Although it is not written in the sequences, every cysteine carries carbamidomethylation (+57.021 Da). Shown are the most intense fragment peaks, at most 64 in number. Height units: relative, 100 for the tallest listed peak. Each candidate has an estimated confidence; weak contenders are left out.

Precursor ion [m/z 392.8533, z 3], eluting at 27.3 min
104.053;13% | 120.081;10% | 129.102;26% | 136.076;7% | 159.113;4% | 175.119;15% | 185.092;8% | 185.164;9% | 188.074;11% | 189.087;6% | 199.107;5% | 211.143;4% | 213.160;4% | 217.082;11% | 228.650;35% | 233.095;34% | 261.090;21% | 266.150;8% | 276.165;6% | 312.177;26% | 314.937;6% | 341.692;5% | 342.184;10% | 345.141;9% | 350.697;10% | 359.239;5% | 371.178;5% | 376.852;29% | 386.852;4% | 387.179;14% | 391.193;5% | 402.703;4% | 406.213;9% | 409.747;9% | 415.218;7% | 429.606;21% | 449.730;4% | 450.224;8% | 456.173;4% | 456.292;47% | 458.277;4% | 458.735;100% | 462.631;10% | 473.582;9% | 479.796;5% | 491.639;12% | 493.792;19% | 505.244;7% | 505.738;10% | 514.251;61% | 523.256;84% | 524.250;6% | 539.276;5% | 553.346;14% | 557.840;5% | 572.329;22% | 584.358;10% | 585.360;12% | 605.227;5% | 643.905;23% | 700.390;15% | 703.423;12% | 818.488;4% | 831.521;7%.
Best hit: MESEQLFHR
Probability: 99%
Theoretical neutral mass: 1175.5393 Da
Peak annotations: 175.119 is y1, 312.177 is y2, 572.329 is y4, 700.390 is y5, 350.697 is y5++, 415.218 is y6++, 458.735 is y7++, 523.256 is y8++, 261.090 is b2, 605.227 is b5, 342.184 is y5-NH3++, 406.213 is y6-H2O++, 449.730 is y7-H2O++, 450.224 is y7-NH3++, 514.251 is y8-H2O++, 233.095 is a2, 386.852 is parent-H2O+++, 387.179 is parent-NH3+++, 189.087 is internal ES-CO, 217.082 is internal ES, 345.141 is internal SEQ, 104.053 is imm(M), 120.081 is imm(F)

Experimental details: Recorded for this sample: run type: standard. Method used for fragmentation: HCD. Sample: chemically synthesised peptides.